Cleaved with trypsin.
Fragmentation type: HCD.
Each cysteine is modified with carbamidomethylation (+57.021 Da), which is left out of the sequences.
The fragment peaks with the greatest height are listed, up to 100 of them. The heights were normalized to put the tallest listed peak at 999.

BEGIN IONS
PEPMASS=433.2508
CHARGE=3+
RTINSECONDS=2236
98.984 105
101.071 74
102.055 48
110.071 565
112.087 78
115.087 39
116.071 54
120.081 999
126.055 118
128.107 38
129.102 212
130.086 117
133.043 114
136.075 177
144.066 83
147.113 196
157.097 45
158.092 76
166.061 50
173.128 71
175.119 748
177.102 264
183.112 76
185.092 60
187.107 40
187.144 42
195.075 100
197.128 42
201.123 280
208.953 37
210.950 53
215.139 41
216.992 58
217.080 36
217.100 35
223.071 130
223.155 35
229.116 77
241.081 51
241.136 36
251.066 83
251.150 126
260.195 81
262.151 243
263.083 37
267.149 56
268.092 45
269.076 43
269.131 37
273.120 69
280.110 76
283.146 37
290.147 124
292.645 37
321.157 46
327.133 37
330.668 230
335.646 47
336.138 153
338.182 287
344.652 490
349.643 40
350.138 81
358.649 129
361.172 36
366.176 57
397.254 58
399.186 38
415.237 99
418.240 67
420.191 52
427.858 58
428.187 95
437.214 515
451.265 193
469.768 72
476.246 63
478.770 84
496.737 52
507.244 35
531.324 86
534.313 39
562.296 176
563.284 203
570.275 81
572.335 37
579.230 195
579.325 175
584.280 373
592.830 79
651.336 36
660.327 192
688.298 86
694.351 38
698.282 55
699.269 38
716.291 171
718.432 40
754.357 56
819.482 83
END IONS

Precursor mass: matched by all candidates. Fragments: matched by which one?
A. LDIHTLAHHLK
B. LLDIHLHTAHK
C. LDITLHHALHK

LDIHTLAHHLK, listed as A. Matched b and y ions stand at 9 for A, 3 for B and 5 for C.

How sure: very strong
Peak identities: {"imm H": 110.071, "y1-H2O": 129.102, "y1-NH3": 130.086, "y1": 147.113, "a2": 201.123, "b2": 229.116, "y2": 260.195, "y3": 397.254, "y8-H2O²⁺": 469.768, "y8²⁺": 478.770, "y4": 534.313, "b5-H2O": 562.296, "y10²⁺": 592.830, "y6": 718.432, "y7": 819.482}